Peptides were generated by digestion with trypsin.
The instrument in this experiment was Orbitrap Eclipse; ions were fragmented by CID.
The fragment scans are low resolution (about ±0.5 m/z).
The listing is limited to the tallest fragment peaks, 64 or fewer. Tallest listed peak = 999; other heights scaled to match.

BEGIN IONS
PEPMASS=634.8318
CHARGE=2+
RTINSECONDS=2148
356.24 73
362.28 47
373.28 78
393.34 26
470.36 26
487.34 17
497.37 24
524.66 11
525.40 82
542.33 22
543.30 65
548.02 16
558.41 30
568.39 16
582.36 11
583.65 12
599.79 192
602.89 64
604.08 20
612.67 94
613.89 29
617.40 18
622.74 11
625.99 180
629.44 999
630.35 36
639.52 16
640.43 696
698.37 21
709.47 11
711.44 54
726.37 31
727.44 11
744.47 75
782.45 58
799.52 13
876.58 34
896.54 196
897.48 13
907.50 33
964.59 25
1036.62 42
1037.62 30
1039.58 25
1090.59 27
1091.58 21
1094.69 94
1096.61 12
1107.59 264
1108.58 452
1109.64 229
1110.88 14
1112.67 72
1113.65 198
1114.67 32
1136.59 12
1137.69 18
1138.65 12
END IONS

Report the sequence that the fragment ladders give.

The neutral mass calculated from the precursor m/z 634.8318 and charge 2+ is 1267.649 Da.

y ladder, read from the C-terminal end, beginning with water plus a proton (19.018):
y(n) 373.28: +354.26 = an unread stretch
y(n) 558.41: +185.13 = a gap, perhaps A + N, or G + Q
y(n) 629.44: +71.03 = A
y(n) 744.47: +115.03 = D
y(n) 907.50: +163.03 = Y
Last y ion to MH+: 361.16 = G with the terminal +304.21

Start at 1.007 (a proton) and follow the b series from the N-terminus:
b1 362.28: +361.27 = G with the terminal +304.21
b2 525.40: +163.12 = Y
b3 640.43: +115.03 = D
b4 711.44: +71.01 = A
b5 782.45: +71.01 = A
b6 896.54: +114.09 = N
b8 1094.69: +198.15 = a gap, perhaps P + T, or V + V
Going from the last b ion to the whole peptide (MH+ minus water): 155.96 = R

What the steps support is [TMTpro]-GYDAAN[gap 198.15]R; they leave the rest open.

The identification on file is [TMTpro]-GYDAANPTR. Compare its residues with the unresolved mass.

198.15: PT, 198.100 by calculation
Peptide mass: 1267.648 Da (calculated).

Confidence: very high
What each peak is: 373.28 [y3] | 558.41 [y5] | 629.44 [y6] | 744.47 [y7] | 907.50 [y8] | 362.28 [b1] | 525.40 [b2] | 640.43 [b3] | 711.44 [b4] | 782.45 [b5] | 896.54 [b6] | 1094.69 [b8] | 356.24 [y3-17] | 470.36 [y4-17] | 726.37 [y7-18] | 497.37 [a2] | 625.99 [parent-18^2+] | 630.35 [y6 M+1] | 897.48 [b6 M+1]